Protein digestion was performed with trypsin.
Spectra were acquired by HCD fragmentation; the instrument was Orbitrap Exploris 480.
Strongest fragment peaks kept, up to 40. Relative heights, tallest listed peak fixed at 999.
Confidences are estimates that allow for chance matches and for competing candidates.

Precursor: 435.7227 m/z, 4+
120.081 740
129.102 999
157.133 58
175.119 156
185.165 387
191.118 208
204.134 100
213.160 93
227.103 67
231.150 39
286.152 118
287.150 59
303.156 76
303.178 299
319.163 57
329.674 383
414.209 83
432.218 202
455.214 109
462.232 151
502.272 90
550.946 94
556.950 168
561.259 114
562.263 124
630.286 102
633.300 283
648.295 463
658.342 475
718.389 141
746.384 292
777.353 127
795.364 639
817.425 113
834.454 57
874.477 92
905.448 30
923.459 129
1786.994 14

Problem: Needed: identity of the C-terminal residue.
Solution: R = arginine.

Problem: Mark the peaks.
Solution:
175.119	y1
303.178	y2
432.218	y3
561.259	y4
648.295	y5
795.364	y6
923.459	y7
462.232	y7^2
556.950	y13^3
633.300	b5
817.425	b7
286.152	y2-NH3
414.209	y3-H2O
630.286	y5-H2O
777.353	y6-H2O
905.448	y7-H2O
191.118	a2
562.263	int FREE
120.081	imm. F

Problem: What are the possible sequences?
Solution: AFREEAIKFSEEQR, probability 0.98

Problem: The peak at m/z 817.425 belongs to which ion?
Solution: The ion observed at m/z 817.425 is b7. It represents the first 7 residues (AFREEAI), charge 1+.

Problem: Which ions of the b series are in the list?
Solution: b5 and b7.

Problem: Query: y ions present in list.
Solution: y1, y2, y3, y4, y5, y6, y7 and y13.

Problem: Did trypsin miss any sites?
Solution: Total missed: 2 (after R3 and K8).